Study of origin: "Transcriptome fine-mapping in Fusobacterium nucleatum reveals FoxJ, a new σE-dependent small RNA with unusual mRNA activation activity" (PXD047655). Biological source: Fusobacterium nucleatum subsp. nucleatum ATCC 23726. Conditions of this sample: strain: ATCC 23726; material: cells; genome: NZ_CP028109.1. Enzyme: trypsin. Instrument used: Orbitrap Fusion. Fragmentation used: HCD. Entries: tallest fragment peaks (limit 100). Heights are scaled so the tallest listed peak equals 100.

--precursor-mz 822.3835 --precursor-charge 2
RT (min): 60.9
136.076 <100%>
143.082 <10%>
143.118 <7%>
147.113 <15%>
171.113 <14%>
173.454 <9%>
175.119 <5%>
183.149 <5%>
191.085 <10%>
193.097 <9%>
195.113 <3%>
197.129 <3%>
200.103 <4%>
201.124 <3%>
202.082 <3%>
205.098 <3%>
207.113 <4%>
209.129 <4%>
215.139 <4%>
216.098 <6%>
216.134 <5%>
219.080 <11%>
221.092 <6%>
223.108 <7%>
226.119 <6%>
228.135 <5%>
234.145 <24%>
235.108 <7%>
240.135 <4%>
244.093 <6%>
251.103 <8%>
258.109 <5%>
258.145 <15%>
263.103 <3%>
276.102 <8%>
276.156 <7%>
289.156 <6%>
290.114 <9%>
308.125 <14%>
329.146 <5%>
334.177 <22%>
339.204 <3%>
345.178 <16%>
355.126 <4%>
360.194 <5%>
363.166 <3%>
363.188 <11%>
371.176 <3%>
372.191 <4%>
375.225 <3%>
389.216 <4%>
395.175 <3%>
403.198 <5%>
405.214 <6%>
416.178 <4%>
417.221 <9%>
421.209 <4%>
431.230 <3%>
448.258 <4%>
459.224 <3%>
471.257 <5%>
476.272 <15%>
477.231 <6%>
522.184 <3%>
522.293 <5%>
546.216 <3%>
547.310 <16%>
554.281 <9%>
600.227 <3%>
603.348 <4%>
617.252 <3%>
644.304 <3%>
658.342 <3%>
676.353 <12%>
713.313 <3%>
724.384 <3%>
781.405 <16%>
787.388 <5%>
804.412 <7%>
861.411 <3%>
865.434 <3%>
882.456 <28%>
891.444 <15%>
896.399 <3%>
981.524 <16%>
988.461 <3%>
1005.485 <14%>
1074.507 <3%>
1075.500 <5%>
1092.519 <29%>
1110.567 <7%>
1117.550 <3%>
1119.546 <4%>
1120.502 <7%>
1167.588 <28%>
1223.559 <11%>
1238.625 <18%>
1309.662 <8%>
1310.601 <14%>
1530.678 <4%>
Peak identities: 136.076 (Y immonium), 143.118 (a2), 147.113 (y1), 171.113 (b2), 191.085 (SM-CO internal), 193.097 (GY-CO internal), 202.082 (SN internal), 216.098 (SQ internal), 216.134 (y2-H2O), 219.080 (SM internal), 221.092 (GY internal), 223.108 (YS-CO internal), 234.145 (y2), 251.103 (YS internal), 258.109 (QE internal), 290.114 (GYS-H2O internal), 308.125 (GYS internal), 329.146 (QEA internal), 334.177 (b3), 345.178 (y3-H2O), 363.188 (y3), 403.198 (b4-H2O), 416.178 (SQEA internal), 421.209 (b4), 476.272 (y4), 547.310 (y5), 658.342 (y6-H2O), 676.353 (y6), 787.388 (y7-NH3), 804.412 (y7), 891.444 (y8), 988.461 (y9-NH3), 1005.485 (y9), 1074.507 (y10-H2O), 1075.500 (y10-NH3), 1092.519 (y10), 1223.559 (y11), 1310.601 (y12), 1530.678 (y14)
Shortlist:
#1 IGYSMSNSQEALESK (confidence 99%)
PTMs: none
Chemical formula: C68H110N18O27S
Monoisotopic mass: 1642.7509 Da
Error: +1.0 ppm
Observed mass: 1642.752 Da